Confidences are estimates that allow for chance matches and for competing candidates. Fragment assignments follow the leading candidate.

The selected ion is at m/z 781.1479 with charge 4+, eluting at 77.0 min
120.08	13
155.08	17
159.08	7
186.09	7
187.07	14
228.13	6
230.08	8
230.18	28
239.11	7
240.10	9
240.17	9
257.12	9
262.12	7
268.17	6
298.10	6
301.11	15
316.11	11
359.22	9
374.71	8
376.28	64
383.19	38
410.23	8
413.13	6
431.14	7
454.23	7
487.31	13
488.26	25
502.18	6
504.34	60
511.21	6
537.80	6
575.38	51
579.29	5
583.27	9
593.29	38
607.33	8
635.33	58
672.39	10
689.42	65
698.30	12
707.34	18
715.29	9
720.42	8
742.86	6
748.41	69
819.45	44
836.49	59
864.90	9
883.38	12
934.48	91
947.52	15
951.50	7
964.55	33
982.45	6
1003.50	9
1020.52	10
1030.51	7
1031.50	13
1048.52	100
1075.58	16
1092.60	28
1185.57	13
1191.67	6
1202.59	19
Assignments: 376.28 y1+ | 504.34 y2+ | 575.38 y3+ | 689.42 y4+ | 836.49 y5+ | 964.55 y6+ | 1092.60 y7+ | 1191.67 y8+ | 359.22 b1+ | 488.26 b2+ | 635.33 b3+ | 748.41 b4+ | 819.45 b5+ | 934.48 b6+ | 1048.52 b7+ | 1202.59 b9+ | 487.31 y2-NH3+ | 672.39 y4-NH3+ | 410.23 y5-NH3++ | 947.52 y6-NH3+ | 1075.58 y7-NH3+ | 951.50 y15-H2O++ | 1030.51 b7-H2O+ | 1031.50 b7-NH3+ | 1185.57 b9-NH3+ | 607.33 a3+ | 720.42 a4+ | 1020.52 a7+ | 155.08 int(PG) | 159.08 int(AD-CO) | 186.09 int(AN) | 187.07 int(AD) | 228.13 int(VQ) | 230.08 int(DN) | 257.12 int(QQ) | 262.12 int(FN) | 268.17 int(PGI) | 298.10 int(DAE-H2O) | 301.11 int(ADN) | 316.11 int(DAE) | 383.19 int(PGID) | 120.08 imm. F
Plausible peptides:
1) [TMT6plex]-EEFLADNPGIDAEDANVQQFNAQK[TMT6plex]: 99%
PTMs: a TMT 6/10/11-plex tag on the N-terminus and a TMT 6/10/11-plex tag on K24
Intensity explained: 82%
Bond coverage: 16 of 23
Protein match: Acidic protein MsyB (msyB, P25738)
Residues: 16-39
Measured neutral mass: 3120.562 Da
Stretches of unproven order: P8-G9, I10-N16

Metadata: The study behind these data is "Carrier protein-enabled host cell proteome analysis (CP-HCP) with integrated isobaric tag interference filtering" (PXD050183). The biological source of the sample is Escherichia coli. Proteins were subjected to digestion with trypsin. Instrument: Orbitrap Fusion (fragmentation by HCD).